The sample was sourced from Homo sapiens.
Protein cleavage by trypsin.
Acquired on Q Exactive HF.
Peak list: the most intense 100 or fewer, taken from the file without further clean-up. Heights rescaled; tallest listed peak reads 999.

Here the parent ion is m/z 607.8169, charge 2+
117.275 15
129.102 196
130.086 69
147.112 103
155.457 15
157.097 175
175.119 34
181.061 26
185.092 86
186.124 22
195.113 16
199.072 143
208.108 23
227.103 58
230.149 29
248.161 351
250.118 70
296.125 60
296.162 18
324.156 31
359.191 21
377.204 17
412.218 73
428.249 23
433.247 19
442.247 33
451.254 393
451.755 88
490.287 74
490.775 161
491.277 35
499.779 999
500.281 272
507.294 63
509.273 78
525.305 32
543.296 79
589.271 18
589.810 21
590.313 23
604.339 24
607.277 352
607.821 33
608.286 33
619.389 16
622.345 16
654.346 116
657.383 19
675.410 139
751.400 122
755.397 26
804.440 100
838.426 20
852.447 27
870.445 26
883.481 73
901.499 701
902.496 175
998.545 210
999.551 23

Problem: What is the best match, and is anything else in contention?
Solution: (ac)-SSPPEGKLETK 0.99

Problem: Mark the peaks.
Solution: 499.779 [y9++], 901.499 [y8+], 451.254 [y8++], 248.161 [y2+], 500.281 [y9++ 13C], 998.545 [y9+], 129.102 [y1-H2O+], 902.496 [y8+ 13C], 157.097 [int SP-CO], 490.775 [y9-H2O++], 199.072 [b2-H2O+], 675.410 [y6+], 654.346 [int PEGKLE], 147.112 [y1+], 804.440 [y7+], 451.755 [y8++ 13C], 185.092 [int SP], 543.296 [y10++], 509.273 [int PPEGK], 490.287 [y4+], 883.481 [y8-H2O+], 412.218 [int PEGK], 130.086 [y1-NH3+], 296.125 [b3-H2O+], 227.103 [int PE], 491.277 [y9-H2O++ 13C], 442.247 [y8-H2O++], 607.821 [prec++], 525.305 [int PEGKL], 324.156 [int PPE], 230.149 [y2-H2O+], 999.551 [y9+ 13C], 428.249 [int EGKL], 186.124 [int GK], 359.191 [y3-H2O+], 838.426 [b8+], 377.204 [y3+], 195.113 [int PP]

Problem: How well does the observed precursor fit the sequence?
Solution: The m/z should be 607.8168 in theory, so the error is +0.2 ppm.